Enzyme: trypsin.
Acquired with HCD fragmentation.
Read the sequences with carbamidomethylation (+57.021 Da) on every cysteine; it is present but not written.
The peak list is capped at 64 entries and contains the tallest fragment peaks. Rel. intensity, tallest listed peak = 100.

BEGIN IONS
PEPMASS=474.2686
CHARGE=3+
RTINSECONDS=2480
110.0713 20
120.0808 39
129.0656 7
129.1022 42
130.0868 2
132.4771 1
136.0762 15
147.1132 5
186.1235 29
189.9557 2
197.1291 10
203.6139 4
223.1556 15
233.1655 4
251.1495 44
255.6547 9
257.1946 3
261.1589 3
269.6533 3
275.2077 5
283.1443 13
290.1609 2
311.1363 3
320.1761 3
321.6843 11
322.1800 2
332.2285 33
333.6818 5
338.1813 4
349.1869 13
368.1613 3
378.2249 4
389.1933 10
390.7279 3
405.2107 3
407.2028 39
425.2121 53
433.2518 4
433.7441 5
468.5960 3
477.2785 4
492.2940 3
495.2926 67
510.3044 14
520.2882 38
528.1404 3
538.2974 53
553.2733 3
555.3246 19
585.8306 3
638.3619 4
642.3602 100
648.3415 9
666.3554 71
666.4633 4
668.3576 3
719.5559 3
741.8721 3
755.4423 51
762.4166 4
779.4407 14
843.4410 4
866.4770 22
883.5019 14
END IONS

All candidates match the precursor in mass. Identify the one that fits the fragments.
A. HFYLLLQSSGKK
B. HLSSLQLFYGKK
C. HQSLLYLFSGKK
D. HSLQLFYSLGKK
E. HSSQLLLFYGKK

The answer is B. In terms of matched b and y ions, the counts are 4 for A, 18 for B, 5 for C, 6 for D and 12 for E.

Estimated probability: 99%
Matched peaks:
y_1 147.1132
y_2 275.2077
y_3 332.2285
y_4 495.2926
y_5 642.3602
y_5++ 321.6843
y_6 755.4423
y_6++ 378.2249
y_7 883.5019
y_10++ 585.8306
b_2 251.1495
b_3 338.1813
b_4 425.2121
b_5 538.2974
b_5++ 269.6533
b_6 666.3554
b_6++ 333.6818
b_7 779.4407
y_1-H2O 129.1022
y_1-NH3 130.0868
y_2-H2O 257.1946
y_4-H2O 477.2785
y_7-NH3 866.4770
y_7-NH3++ 433.7441
b_4-H2O 407.2028
b_5-H2O 520.2882
b_6-H2O 648.3415
b_7-NH3 762.4166
a_2 223.1556
a_5 510.3044
a_6 638.3619
prec-NH3+++ 468.5960
internal-GK 186.1235
internal-LF-CO 233.1655
internal-LF 261.1589
internal-FY-CO 283.1443
internal-FY 311.1363
internal-YGK 349.1869
internal-FYG 368.1613
Imm-H 110.0713
Imm-F 120.0808
Imm-Y 136.0762